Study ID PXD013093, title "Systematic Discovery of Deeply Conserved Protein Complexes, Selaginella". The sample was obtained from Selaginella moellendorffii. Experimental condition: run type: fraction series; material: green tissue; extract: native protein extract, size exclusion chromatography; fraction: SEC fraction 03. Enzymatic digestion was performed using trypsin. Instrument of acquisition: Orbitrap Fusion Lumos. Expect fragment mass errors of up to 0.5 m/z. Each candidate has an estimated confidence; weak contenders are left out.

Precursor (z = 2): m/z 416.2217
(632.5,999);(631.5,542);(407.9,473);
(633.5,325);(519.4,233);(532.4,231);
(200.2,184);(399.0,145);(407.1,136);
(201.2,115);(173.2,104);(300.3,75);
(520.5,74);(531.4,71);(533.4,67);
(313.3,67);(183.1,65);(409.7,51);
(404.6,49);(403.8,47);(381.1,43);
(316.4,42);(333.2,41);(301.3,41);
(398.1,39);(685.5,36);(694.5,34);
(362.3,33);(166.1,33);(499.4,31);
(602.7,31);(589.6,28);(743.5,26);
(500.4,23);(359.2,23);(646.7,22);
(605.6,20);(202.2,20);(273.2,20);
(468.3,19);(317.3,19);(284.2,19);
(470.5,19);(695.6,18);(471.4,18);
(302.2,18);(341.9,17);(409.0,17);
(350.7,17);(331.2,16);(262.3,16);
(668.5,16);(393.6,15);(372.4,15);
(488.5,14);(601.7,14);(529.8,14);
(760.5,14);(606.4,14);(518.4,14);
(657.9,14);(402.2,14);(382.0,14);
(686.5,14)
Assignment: AQLWADK (prob. 99%)
Modified residues: none | Molecular formula: C38H58N10O11 | Theoretical neutral mass: 830.4287 Da | Mass error: +0.2 ppm | Matched intensity: 44% | Protein match: 40S ribosomal protein S23 (SELMODRAFT_145246, D8R982) | Position in protein: 19-25 | Organism: Selaginella moellendorffii | Observed mass: 830.429 Da | Order not fixed by the main ion series: A1-Q2, A5-D6
Peak identities:
mz,ion
632.5,y(5)
633.5,y(5) 13C
519.4,y(4)
200.2,b(2)
407.1,p-H2O++
520.5,y(4) 13C
313.3,b(3)
183.1,b(2)-NH3
333.2,y(3)
685.5,b(6)
499.4,b(4)
743.5,y(6)-NH3
686.5,b(6) 13C